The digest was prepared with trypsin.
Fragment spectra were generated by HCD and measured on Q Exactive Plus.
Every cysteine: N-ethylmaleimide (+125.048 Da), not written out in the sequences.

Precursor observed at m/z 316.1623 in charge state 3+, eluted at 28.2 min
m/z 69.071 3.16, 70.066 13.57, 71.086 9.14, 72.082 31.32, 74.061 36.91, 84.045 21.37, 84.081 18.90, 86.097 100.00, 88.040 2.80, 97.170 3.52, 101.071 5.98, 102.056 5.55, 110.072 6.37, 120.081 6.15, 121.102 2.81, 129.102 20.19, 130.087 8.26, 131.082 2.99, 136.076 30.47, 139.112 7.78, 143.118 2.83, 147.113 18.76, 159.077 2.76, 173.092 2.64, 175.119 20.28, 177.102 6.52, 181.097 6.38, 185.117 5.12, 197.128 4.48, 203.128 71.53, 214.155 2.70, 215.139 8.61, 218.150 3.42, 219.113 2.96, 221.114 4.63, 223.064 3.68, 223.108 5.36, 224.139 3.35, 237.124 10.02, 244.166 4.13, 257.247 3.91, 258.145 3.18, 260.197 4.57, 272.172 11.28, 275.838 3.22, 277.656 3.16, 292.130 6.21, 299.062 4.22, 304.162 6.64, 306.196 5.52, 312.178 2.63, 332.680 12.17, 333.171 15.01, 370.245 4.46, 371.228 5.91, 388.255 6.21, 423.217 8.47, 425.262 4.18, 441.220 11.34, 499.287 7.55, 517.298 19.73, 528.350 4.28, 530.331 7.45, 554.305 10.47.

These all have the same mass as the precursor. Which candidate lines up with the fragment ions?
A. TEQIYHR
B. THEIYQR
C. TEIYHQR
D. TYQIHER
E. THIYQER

D - TYQIHER. Matching the b and y ions to the spectrum gives 3 for A, 2 for B, 2 for C, 7 for D and 3 for E.

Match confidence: 98%
Peak identities:
74.06: a1+
84.05: imm(E-H2O)
86.10: imm(L/I)
101.07: imm(Q)
102.06: imm(E)
110.07: imm(H)
136.08: imm(Y)
175.12: y1+
221.11: y3++
237.12: a2+
277.66: y4++
304.16: y2+
332.68: y5-H2O++
333.17: y5-NH3++
423.22: y6++
441.22: y3+
554.31: y4+